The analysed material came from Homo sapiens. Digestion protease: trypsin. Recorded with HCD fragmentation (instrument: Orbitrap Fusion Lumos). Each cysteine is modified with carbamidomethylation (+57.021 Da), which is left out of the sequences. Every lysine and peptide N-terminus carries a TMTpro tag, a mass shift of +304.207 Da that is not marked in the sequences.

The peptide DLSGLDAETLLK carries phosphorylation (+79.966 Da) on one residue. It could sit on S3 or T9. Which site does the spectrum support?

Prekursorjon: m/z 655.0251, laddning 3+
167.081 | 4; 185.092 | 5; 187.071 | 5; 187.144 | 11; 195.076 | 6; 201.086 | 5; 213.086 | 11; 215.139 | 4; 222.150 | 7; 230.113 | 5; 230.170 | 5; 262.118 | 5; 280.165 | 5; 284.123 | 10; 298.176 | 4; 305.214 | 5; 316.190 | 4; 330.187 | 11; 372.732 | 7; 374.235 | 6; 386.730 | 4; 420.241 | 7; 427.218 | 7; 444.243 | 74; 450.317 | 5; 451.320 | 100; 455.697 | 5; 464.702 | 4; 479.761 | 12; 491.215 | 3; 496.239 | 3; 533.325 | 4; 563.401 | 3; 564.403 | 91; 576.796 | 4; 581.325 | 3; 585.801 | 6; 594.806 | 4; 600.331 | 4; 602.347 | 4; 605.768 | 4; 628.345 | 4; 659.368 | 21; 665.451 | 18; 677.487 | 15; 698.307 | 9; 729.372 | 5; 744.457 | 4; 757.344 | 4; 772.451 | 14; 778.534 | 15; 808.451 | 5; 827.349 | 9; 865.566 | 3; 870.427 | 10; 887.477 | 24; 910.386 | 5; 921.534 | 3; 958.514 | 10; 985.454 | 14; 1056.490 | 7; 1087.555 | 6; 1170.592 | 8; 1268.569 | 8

The site of modification is S3; the peptide is DLS(ph)GLDAETLLK. Ion evidence (y4 at 778.534, b5 at 870.427 and b6 at 985.454) fits S3, not T9.

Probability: 0.99
Fragment matches: y1 451.320; y2 564.403; y3 677.487; y4 778.534; b1 420.241; b2 533.325; b4 757.344; b5 870.427; b6 985.454; b7 1056.490; b3-H3PO4 602.347; b4-H3PO4 659.368; b5-H3PO4 772.451; b6-H3PO4 887.477; b7-H3PO4 958.514; b8-H3PO4 1087.555; b9-H2O 1268.569; internal-DA 187.071; internal-TL-CO 187.144; internal-AE 201.086; internal-TL 215.139; intact tag 305.214